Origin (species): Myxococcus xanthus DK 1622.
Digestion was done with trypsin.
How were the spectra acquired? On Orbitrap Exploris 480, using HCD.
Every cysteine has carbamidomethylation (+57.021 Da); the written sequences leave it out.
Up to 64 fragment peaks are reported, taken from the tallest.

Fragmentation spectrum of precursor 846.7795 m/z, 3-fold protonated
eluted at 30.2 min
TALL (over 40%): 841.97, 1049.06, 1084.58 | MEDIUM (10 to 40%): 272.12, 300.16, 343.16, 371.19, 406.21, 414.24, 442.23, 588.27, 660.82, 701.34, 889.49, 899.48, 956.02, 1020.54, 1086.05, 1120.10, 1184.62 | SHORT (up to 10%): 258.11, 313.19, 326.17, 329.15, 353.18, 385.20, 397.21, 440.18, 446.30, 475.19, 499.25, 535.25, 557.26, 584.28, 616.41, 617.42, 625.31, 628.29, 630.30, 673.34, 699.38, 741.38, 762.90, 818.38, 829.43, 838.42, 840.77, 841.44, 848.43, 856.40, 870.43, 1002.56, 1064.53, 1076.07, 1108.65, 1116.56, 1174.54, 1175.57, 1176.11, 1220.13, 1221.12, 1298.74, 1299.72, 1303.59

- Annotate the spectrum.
  446.30 -> y4, 616.41 -> y6 +GL, 889.49 -> y9 +GSE, 1298.74 -> y14, 841.97 -> y17++ +PMR, 899.48 -> y18++ +D, 956.02 -> y19++ +L, 1020.54 -> y20++ +E, 1049.06 -> y21++ +G, 1084.58 -> y22++ +A, 1120.10 -> y23++ +A, 1184.62 -> y24++ +E, 1220.13 -> y25++ +A, 300.16 -> b3 +VAE, 371.19 -> b4 +A, 442.23 -> b5 +A, 499.25 -> b6 +G, 628.29 -> b7 +E, 741.38 -> b8 +L, 856.40 -> b9 +D, 1076.07 -> y22-NH3++, 1176.11 -> y24-NH3++, 353.18 -> b4-H2O, 660.82 -> b13-NH3++, 414.24 -> a5, 840.77 -> p-H2O+++, 258.11 -> internal AGE, 272.12 -> internal AEA, 313.19 -> internal AGAL, 326.17 -> internal LDP, 329.15 -> internal EAAG

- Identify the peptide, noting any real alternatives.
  {"VAEAAGELDPMRPAGALGSEGLSLVK": 0.99}

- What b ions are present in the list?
  b3, b4, b5, b6, b7, b8 and b9.

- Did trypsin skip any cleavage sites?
  None present.

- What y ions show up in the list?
  y4, y6, y9, y14, y17, y18, y19, y20, y21, y22, y23, y24 and y25.

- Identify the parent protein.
  DNA/RNA non-specific endonuclease (MXAN_5693, Q1D0J2), residues 209 to 234.